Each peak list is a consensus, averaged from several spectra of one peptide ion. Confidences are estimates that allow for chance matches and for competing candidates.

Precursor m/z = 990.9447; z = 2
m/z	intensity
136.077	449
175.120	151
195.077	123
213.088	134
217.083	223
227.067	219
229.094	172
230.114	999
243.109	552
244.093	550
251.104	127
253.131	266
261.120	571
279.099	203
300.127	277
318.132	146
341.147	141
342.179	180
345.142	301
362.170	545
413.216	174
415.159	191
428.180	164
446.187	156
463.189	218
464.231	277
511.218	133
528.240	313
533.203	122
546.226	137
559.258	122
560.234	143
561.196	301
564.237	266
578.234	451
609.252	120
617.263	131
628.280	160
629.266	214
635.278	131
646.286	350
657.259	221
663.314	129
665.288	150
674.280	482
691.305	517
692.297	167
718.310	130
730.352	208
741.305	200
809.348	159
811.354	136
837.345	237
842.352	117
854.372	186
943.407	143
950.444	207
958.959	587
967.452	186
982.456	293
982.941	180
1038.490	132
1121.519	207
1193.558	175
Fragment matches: y2 +QN 261.120, y3 +T 362.170, y6 +YSE 741.305, y7 +T 842.352, y8 +T 943.407, b2 +YD 279.099, b6 691.305, b7 +Y 854.372, b8 +L 967.452, b9 +A 1038.490, y2-H2O 243.109, y2-NH3 244.093, y3-NH3 345.142, y5-H2O 560.234, b5-NH3 561.196, b6-NH3 674.280, b7-NH3 837.345, b10-H2O 1121.519, a2 251.104, a6 663.314, int(SE) 217.083, int(NN) 229.094, int(TQ) 230.114, int(ANN) 300.127, int(SET) 318.132, int(NNI) 342.179, int(ANNI) 413.216, int(DANN) 415.159, int(SETQ) 446.187, imm(Y) 136.077, b6 13C 692.297
Top hit: YDANNIYLATTYSETQN (secure, 99%)
Mods: none
Calculated monoisotopic mass: 1979.8749 Da
Intensity explained: 57%
Backbone bonds with an ion: 9 of 16
Species: Escherichia coli
Residues the ladder does not order: Y1-D2, A3-I6, Y12-E14, Q16-N17

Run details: Species of origin: Escherichia coli. Fragmentation | HCD.